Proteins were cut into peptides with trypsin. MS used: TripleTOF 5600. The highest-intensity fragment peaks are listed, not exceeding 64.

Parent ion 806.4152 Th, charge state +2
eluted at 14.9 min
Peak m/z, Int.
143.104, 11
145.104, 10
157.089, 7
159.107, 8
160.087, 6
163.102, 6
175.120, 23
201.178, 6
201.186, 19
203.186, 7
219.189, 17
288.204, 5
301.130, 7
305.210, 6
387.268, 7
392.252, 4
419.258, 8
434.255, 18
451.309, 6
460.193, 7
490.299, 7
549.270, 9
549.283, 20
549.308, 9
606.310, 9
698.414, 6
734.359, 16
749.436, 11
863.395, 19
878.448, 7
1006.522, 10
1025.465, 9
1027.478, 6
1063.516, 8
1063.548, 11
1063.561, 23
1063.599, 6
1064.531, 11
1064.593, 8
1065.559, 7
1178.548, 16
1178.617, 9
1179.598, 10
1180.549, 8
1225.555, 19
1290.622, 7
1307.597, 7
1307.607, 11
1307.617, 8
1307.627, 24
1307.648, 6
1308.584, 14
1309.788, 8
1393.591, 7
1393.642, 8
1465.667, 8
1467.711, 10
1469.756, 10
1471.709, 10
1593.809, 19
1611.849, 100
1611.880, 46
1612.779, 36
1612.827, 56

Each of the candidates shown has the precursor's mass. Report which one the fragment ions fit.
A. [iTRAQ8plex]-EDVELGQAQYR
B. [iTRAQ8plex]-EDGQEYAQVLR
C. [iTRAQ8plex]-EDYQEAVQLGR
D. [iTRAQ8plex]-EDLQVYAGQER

Which one? B, [iTRAQ8plex]-EDGQEYAQVLR. In terms of matched b and y ions, the counts are 4 for A, 12 for B, 4 for C and 4 for D.

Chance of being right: 0.99
Peaks accounted for:
175.120	y(1)
549.283	b(2)
1225.555	b(8)
863.395	b(5)
434.255	b(1)
734.359	b(4)
1307.607	b(9)-NH3
1063.548	y(9)
749.436	y(6)
1006.522	y(8)
606.310	b(3)
387.268	y(3)
305.210	intact tag
288.204	y(2)